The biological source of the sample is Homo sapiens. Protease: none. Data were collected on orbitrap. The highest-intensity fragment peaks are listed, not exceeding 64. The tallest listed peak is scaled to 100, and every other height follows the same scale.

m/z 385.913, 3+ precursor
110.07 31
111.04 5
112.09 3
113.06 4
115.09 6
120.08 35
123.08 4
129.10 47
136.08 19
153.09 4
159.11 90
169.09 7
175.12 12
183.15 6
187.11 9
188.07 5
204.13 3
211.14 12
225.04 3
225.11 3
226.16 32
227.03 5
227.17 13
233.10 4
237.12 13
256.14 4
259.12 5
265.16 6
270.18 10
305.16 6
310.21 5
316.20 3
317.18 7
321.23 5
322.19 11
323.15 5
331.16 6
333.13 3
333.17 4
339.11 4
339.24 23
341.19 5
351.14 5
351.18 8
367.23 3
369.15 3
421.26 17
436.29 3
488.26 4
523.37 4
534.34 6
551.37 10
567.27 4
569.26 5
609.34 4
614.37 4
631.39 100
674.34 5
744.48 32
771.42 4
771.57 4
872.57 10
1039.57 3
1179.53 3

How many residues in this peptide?
Number of residues: 10.

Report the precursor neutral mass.
The m/z less the proton mass (1.00728), all multiplied by 3, is 1154.717 Da.

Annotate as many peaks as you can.
112.09 [imm(R-NH3)]; 120.08 [imm(F)]; 159.11 [a2]; 175.12 [y1]; 183.15 [IP-CO internal]; 187.11 [b2]; 211.14 [IP internal]; 226.16 [PK internal]; 305.16 [y2-NH3]; 310.21 [PLV internal]; 316.20 [y5²⁺]; 322.19 [y2]; 339.24 [PKI internal]; 421.26 [y3]; 436.29 [PKIP internal]; 534.34 [y4]; 614.37 [y5-NH3]; 631.39 [y5]; 744.48 [y6]; 872.57 [y7]

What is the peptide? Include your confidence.
SVPKIPLVFR (prob. 99%)

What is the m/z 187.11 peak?
That peak, m/z 187.11, is b2: the first 2 residues (SV), charge 1+.